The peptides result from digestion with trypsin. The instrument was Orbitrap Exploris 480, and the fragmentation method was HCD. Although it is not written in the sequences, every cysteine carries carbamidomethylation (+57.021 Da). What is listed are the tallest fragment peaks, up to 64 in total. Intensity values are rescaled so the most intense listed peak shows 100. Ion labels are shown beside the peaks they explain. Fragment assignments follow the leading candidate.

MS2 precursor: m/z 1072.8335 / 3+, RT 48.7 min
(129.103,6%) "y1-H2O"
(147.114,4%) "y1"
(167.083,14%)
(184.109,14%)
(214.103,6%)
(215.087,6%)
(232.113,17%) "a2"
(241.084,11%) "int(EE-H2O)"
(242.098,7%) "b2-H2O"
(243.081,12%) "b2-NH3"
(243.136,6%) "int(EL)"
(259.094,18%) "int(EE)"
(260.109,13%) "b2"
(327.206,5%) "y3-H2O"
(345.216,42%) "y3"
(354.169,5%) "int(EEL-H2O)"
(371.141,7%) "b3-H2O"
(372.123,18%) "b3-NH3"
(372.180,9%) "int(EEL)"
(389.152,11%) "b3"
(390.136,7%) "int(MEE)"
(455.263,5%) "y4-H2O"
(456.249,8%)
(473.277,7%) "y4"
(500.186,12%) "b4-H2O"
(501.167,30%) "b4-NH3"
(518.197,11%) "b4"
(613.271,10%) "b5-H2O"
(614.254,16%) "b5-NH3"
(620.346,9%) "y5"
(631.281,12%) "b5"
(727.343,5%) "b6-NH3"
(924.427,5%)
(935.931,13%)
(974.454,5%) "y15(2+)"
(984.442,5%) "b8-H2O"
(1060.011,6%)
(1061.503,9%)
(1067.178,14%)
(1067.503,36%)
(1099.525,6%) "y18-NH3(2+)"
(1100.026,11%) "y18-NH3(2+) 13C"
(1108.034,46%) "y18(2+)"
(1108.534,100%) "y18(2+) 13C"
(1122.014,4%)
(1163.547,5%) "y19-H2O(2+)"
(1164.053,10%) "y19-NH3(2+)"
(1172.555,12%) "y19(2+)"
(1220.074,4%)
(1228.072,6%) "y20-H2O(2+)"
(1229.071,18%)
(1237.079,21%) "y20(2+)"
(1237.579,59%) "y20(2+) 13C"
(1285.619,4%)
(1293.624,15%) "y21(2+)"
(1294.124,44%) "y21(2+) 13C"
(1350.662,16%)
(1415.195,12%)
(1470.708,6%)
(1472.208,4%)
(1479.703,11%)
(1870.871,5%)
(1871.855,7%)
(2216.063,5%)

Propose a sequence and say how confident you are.
QMEELIEEPGLTCCICREGYKFQPTK
Confidence in the match: 99%

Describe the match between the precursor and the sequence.
The m/z should be 1072.8326 in theory, so the error is +0.8 ppm.